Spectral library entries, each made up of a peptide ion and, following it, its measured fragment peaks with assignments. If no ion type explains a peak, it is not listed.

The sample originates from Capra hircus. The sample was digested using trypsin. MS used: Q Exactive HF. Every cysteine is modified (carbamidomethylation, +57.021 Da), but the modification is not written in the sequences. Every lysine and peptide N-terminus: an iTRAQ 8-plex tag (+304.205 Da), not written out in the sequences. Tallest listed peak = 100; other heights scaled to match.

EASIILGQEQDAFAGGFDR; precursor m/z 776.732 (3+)
ion 1083.492: 17 = y10
ion 955.435: 44 = y9
ion 840.401: 51 = y8
ion 818.491: 87 = b5
ion 769.360: 51 = y7
ion 705.406: 98 = b4
ion 687.396: 49 = b4-H2O
ion 622.291: 50 = y6
ion 592.322: 100 = b3
ion 574.315: 41 = b3-H2O
ion 551.258: 20 = y5
ion 505.295: 38 = b2
ion 434.253: 39 = b1
ion 175.120: 68 = y1
Reliability: 0.99

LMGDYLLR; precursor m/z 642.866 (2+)
ion 884.442: 19 = b5
ion 867.441: 46 = y7
ion 856.452: 10 = a5
ion 736.399: 31 = y6
ion 721.382: 52 = b4
ion 564.351: 100 = y4
ion 418.294: 45 = b1
ion 401.287: 9 = y3
ion 390.299: 9 = a1
ion 384.263: 9 = y3-NH3
ion 336.120: 14 = internal GDY
ion 304.096: 15 = internal MGD
ion 288.204: 10 = y2
ion 277.155: 10 = internal YL
ion 271.177: 23 = y2-NH3
ion 175.119: 89 = y1
ion 158.093: 16 = y1-NH3
ion 136.076: 33 = Y immonium
ion 112.087: 11 = R-NH3 immonium
ion 104.053: 12 = M immonium
Reliability: 0.99